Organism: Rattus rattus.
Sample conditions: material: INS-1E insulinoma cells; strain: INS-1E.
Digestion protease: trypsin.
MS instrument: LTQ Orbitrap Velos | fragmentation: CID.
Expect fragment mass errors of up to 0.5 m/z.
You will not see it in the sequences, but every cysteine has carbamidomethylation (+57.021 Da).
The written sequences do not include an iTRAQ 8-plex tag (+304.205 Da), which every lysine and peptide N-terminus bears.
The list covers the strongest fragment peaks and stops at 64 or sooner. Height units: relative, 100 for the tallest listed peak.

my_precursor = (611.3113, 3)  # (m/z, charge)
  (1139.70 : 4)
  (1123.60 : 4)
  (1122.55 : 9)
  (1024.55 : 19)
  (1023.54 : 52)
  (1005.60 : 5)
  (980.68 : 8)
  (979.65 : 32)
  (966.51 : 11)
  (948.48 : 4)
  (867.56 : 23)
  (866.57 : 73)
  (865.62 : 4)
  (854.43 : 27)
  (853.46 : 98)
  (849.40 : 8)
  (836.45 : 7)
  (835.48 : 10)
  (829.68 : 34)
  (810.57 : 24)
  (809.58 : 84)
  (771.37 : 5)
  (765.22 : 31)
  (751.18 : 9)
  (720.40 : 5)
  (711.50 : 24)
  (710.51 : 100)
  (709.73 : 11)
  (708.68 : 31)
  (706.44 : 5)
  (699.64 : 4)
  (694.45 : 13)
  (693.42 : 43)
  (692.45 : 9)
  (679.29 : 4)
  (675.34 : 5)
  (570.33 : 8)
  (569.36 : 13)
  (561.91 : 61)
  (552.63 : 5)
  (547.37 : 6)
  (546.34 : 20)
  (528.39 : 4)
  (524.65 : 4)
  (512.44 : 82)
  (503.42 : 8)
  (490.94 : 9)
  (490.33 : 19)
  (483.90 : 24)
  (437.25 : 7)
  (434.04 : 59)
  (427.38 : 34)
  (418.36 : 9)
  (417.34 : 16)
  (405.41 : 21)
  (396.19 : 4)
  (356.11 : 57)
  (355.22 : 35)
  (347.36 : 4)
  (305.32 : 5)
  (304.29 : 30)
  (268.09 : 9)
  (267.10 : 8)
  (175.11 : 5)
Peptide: EYIVGLCM[+15.9949]EIER
Est. probability: 99%
Other contenders: nothing close
Monoisotopic mass: 1830.9163 Da; Observed mass: 1830.912 Da; Order not fixed by the main ion series: E1-I3
Fragment annotation:
  (1139.70 : 4) b7
  (1123.60 : 4) y9 isotope
  (1122.55 : 9) y9
  (1024.55 : 19) y8 isotope
  (1023.54 : 52) y8
  (1005.60 : 5) y8-18
  (980.68 : 8) b6 isotope
  (979.65 : 32) b6
  (966.51 : 11) y7
  (948.48 : 4) y7-18
  (867.56 : 23) b5 isotope
  (866.57 : 73) b5
  (865.62 : 4) unknown
  (854.43 : 27) y6 isotope
  (853.46 : 98) y6
  (849.40 : 8) unknown
  (836.45 : 7) unknown
  (835.48 : 10) unknown
  (829.68 : 34) b11^2
  (810.57 : 24) b4 isotope
  (809.58 : 84) b4
  (771.37 : 5) unknown
  (765.22 : 31) b10^2
  (751.18 : 9) unknown
  (720.40 : 5) unknown
  (711.50 : 24) b3 isotope
  (710.51 : 100) b3
  (709.73 : 11) unknown
  (708.68 : 31) b9^2
  (706.44 : 5) unknown
  (699.64 : 4) unknown
  (694.45 : 13) y5 isotope
  (693.42 : 43) y5
  (692.45 : 9) b3-18
  (679.29 : 4) unknown
  (675.34 : 5) y5-18
  (570.33 : 8) unknown
  (569.36 : 13) a2
  (561.91 : 61) y9^2
  (552.63 : 5) unknown
  (547.37 : 6) y4 isotope
  (546.34 : 20) y4
  (528.39 : 4) y4-18
  (524.65 : 4) unknown
  (512.44 : 82) y8^2
  (503.42 : 8) y8-18^2
  (490.94 : 9) unknown
  (490.33 : 19) b6^2
  (483.90 : 24) y7^2
  (437.25 : 7) unknown
  (434.04 : 59) unknown
  (427.38 : 34) y6^2
  (418.36 : 9) unknown
  (417.34 : 16) y3
  (405.41 : 21) b4^2
  (396.19 : 4) unknown
  (356.11 : 57) unknown
  (355.22 : 35) unknown
  (347.36 : 4) y5^2
  (305.32 : 5) unknown
  (304.29 : 30) y2
  (268.09 : 9) unknown
  (267.10 : 8) unknown
  (175.11 : 5) y1